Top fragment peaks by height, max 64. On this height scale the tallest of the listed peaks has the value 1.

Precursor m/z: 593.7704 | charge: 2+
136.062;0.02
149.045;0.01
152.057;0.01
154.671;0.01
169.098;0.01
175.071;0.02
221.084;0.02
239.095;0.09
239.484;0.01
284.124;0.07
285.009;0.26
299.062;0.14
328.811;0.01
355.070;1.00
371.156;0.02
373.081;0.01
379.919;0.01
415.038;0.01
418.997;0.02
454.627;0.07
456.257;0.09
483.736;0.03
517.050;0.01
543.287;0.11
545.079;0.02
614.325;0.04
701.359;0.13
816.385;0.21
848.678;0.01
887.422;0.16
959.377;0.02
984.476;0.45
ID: DSPADSASPSPR 99%
Mods: none
Chemical formula: C47H75N15O21
Monoisotopic mass: 1185.5262 Da
Precursor mass error: +0.0 ppm
Explained intensity: 43%
Backbone bonds with an ion: 7 of 11
Observed mass: 1185.526 Da
What each peak is:
internal PA: 169.10
a2: 175.07
internal PAD: 284.12
b4: 371.16
y4: 456.26
y10-H2O²⁺: 483.74
y5: 543.29
y6: 614.33
y7: 701.36
y8: 816.39
y9: 887.42
y10: 984.48

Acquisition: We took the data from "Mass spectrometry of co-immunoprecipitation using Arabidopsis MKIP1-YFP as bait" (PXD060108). The sample was sourced from Arabidopsis thaliana. Conditions of this sample: strain: Col-0; extract: anti-YFP co-immunoprecipitate. Enzyme used for proteolysis: trypsin. Note that the instrument was Q Exactive. The software merged each recognised isotope cluster into one peak at charge 1.